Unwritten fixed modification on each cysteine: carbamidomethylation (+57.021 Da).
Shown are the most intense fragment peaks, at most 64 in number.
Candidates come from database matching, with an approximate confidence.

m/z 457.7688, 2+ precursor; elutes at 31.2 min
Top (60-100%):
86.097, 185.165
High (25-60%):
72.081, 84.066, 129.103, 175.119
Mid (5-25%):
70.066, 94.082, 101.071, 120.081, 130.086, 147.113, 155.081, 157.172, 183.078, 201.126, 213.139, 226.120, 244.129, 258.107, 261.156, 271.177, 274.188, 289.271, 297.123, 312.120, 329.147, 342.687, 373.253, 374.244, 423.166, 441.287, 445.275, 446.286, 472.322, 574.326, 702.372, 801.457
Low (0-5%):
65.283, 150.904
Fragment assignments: 147.11 [y1 +K], 261.16 [y2 +N], 374.24 [y3 +L], 445.28 [y4 +A], 574.33 [y5 +E], 702.37 [y6 +Q], 801.46 [y7 +V], 129.10 [y1-H2O], 130.09 [y1-NH3], 244.13 [y2-NH3], 342.69 [y6-H2O²⁺], 185.17 [a2], 258.11 [internal-QE], 329.15 [internal-QEA], 72.08 [immonium V], 86.10 [immonium L/I], 101.07 [immonium Q]
Candidate peptides:
  LVQEALNK (0.99)
Calculated mass: 913.5233 Da
Error: -0.3 ppm
Matched intensity: 61%
Bonds covered: 7 of 7
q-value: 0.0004
Source protein: ABC transporter, ATP-binding/permease protein (SP_2075, A0A0H2USC5)
Protein positions: 502-509
Observed mass: 913.523 Da

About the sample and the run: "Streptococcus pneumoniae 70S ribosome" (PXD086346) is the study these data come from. Organism of origin: Streptococcus pneumoniae TIGR4. Recorded for this sample: strain: TIGR4; material: purified 70S ribosome; extract: in-gel trypsin digest, three gel slices. Digested with trypsin. The measurements were made on Q Exactive HF.